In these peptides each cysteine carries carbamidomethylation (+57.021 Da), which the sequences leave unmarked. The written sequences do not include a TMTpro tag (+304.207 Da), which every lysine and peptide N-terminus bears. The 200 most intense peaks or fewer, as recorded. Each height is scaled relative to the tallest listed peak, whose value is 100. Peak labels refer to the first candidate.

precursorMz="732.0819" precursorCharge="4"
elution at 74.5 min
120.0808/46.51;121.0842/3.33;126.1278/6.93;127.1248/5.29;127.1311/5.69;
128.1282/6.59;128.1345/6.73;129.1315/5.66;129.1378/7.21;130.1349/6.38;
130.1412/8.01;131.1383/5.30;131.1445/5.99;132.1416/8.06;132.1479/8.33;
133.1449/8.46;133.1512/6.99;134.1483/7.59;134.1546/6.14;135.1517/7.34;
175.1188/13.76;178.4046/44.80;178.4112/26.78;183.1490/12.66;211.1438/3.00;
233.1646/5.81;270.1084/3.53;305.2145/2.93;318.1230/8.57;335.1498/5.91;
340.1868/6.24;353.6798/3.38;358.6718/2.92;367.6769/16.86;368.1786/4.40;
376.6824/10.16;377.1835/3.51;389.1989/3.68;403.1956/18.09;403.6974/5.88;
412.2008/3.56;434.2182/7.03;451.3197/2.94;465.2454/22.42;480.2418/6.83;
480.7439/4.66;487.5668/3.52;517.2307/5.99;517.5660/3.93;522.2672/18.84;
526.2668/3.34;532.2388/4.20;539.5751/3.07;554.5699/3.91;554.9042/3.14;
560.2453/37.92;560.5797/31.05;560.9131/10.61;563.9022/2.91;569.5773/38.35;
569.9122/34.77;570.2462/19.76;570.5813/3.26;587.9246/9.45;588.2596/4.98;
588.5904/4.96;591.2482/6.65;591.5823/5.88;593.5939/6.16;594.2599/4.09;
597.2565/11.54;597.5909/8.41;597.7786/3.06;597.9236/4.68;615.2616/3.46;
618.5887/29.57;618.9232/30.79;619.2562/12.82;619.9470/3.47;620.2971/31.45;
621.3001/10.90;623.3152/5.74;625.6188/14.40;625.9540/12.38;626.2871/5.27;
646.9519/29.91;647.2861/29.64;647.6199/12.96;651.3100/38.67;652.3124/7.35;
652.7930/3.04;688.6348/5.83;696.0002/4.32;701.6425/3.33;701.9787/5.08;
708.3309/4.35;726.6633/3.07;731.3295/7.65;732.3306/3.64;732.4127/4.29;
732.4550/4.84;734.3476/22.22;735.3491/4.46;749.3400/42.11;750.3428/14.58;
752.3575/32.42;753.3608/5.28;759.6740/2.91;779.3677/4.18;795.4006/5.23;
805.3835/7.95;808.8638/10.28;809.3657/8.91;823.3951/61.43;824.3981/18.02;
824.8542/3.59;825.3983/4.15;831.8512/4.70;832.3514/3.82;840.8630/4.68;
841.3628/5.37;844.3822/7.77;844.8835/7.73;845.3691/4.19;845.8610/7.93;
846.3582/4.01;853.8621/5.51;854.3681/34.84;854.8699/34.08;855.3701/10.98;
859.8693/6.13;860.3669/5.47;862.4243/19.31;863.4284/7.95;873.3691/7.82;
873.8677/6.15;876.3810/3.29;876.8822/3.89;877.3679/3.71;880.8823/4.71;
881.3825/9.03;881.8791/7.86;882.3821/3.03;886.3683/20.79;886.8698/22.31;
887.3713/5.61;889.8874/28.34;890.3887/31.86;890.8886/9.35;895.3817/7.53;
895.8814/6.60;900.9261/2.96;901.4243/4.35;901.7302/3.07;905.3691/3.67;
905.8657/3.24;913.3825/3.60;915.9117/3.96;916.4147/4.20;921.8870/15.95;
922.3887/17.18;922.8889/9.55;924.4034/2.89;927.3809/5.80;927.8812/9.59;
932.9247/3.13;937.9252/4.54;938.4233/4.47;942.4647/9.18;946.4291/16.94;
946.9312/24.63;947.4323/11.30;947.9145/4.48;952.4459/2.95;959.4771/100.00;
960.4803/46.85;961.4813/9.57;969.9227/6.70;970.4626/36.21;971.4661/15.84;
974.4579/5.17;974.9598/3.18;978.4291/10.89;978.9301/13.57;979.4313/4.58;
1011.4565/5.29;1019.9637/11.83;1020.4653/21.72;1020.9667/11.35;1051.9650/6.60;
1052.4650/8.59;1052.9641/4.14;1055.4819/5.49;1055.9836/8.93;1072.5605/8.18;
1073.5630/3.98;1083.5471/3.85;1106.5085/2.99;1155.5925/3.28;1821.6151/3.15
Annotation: y1 175.12, y2 335.15, y3 434.22, y4 620.30, y5 749.34, y6 862.42, y7 959.48, y7++ 480.24, y8 1072.56, y13++ 886.37, y14++ 921.89, y15++ 978.43, y16++ 1051.97, b1 465.25, b2 522.27, b3 651.31, b4 752.36, b5 823.40, b6 970.46, b7 1083.55, y2-NH3 318.12, y9-CH4SO 1155.59, y13-CH4SO++ 854.37, y13-H2O++ 877.37, y14-CH4SO++ 889.89, y15-CH4SO++ 946.43, y15-NH3++ 969.92, y16-CH4SO++ 1019.96, b4-H2O 734.35, b5-H2O 805.38, b6-H2O 952.45, a3 623.32, a5 795.40, a6 942.46, int(IP-CO) 183.15, int(IP) 211.14, int(PIE) 340.19, int(PIEW) 526.27, immonium F 120.08, intact tag 305.21, reporter ion 126.13, reporter ion 127.12, reporter ion 127.13, reporter ion 128.13, reporter ion 128.13, reporter ion 129.13, reporter ion 129.14, reporter ion 130.13, reporter ion 130.14, reporter ion 131.14, reporter ion 131.14, reporter ion 132.14, reporter ion 132.15, reporter ion 133.14, reporter ion 133.15, reporter ion 134.15, reporter ion 134.15, reporter ion 135.15, immonium F isotope 121.08, y7++ isotope 480.74, y4 isotope 621.30, b3 isotope 652.31, b4-H2O isotope 735.35, y5 isotope 750.34, b4 isotope 753.36, b5 isotope 824.40, b5 2nd isotope 825.40, y13-CH4SO++ isotope 854.87, y13-CH4SO++ 2nd isotope 855.37, y6 isotope 863.43, y13++ isotope 886.87, y13++ 2nd isotope 887.37, y14-CH4SO++ isotope 890.39, y14-CH4SO++ 2nd isotope 890.89, y14++ isotope 922.39, y14++ 2nd isotope 922.89, y15-CH4SO++ isotope 946.93, y15-CH4SO++ 2nd isotope 947.43, y7 isotope 960.48, y7 2nd isotope 961.48, b6 isotope 971.47, y15++ isotope 978.93, y15++ 2nd isotope 979.43, y16-CH4SO++ isotope 1020.47, y16-CH4SO++ 2nd isotope 1020.97, y16++ isotope 1052.47, y16++ 2nd isotope 1052.96, y8 isotope 1073.56
Leading candidate: CGETAFIAPQCEM(+15.99)IPIEWVCR with a calcium ion in place of two protons (+37.947 Da) (unlocalised) (prob. 0.90)
Protein's organism: Homo sapiens; Neutral mass: 2924.298 Da

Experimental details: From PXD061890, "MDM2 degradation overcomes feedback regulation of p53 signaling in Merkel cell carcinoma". Organism: Homo sapiens. The digesting enzyme was trypsin. Setup: Orbitrap Fusion Lumos, HCD.